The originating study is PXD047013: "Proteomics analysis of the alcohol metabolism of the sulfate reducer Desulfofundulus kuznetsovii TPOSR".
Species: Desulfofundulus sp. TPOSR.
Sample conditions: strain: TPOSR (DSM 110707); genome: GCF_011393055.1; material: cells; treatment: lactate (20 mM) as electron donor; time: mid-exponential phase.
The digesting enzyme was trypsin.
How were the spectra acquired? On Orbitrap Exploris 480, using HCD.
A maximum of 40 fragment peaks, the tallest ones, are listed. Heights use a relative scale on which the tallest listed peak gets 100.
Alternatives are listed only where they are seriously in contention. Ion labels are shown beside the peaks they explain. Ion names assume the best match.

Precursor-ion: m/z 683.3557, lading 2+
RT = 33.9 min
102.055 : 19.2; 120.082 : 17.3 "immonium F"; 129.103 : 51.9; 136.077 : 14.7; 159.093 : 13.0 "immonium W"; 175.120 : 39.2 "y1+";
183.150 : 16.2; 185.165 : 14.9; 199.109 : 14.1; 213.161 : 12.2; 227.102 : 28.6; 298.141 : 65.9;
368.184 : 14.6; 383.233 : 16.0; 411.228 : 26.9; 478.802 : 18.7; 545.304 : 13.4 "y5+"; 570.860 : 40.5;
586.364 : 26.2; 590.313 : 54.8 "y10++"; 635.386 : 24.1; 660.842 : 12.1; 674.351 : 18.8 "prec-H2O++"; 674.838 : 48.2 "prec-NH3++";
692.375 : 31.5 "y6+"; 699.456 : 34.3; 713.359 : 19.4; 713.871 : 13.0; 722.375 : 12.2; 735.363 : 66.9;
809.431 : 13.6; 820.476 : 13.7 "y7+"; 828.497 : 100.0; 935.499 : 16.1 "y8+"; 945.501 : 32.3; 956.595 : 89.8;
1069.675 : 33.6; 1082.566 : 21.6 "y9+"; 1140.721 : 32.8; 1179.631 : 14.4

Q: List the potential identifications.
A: WPFDKFALADR
Assignment confidence: confident